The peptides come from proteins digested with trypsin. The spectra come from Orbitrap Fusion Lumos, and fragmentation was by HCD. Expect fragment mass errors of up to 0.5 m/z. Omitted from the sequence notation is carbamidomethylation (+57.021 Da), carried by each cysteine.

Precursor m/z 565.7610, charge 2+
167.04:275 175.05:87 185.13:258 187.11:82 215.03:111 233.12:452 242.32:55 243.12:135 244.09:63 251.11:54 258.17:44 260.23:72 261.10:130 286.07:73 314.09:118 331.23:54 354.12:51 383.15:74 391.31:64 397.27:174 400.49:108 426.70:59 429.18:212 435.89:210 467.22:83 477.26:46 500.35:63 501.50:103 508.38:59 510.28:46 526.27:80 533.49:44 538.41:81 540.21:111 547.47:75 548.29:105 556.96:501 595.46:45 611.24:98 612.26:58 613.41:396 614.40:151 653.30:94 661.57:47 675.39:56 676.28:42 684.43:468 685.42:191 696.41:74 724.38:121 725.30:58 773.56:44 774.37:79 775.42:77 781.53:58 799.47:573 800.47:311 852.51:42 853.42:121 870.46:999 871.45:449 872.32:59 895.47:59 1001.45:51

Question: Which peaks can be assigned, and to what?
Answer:
y2 260.23
y3 397.27
y4 526.27
y5 613.41
y6 684.43
y7 799.47
y7^2 400.49
y8 870.46
y8^2 435.89
y9 1001.45
y9^2 501.50
b2 261.10
y2-H2O 242.32
y4-H2O 508.38
y5-H2O 595.46
y7-H2O 781.53
y8-H2O 852.51
b2-H2O 243.12
b3-H2O 314.09
b4-H2O 429.18
b5-H2O 500.35
a2 233.12
y8-NH3 or b8-H2O 853.42
p-H2O^2 556.96
y5 M+1 614.40
y6 M+1 685.42
y7 M+1 800.47

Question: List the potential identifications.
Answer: EMADASEHLK (0.99)

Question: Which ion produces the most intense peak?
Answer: Ion y8 is the peak at m/z 870.46: the last 8 residues (ADASEHLK), charge 1+.